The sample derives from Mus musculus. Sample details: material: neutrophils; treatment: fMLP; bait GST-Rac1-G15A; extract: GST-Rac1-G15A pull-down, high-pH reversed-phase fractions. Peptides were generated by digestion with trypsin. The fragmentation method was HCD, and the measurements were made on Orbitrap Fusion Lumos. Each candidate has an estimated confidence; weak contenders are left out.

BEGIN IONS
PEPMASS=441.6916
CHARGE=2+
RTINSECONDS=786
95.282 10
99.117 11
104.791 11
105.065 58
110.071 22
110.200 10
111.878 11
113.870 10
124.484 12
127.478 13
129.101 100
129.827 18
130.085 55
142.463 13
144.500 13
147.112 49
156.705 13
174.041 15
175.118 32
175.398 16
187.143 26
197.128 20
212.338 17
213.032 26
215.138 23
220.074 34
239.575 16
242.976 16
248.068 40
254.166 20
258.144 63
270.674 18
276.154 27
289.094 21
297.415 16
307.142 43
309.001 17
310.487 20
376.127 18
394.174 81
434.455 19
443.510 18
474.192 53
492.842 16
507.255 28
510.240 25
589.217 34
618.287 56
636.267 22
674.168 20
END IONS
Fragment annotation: {"147.112": "y1 +K", "307.142": "y2 +C[Carbamidomethyl]", "394.174": "y3 +S", "507.255": "y4 +I", "248.068": "b2 +SC[Carbamidomethyl]", "376.127": "b3 +Q", "129.101": "y1-H2O", "130.085": "y1-NH3", "618.287": "y5-NH3", "220.074": "a2"}
Candidate: SC[Carbamidomethyl]QISC[Carbamidomethyl]K
Confidence: high
PTMs: carbamidomethylation on C2 and carbamidomethylation on C6; Precursor mass error: -5.5 ppm; Bond coverage: 5 of 6; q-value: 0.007; From protein: Keratin, type II cytoskeletal 2 epidermal (KRT2, P35908); Location: 2-8; Protein's organism: Homo sapiens; Observed mass: 881.369 Da; Stretches of unproven order: S1-C2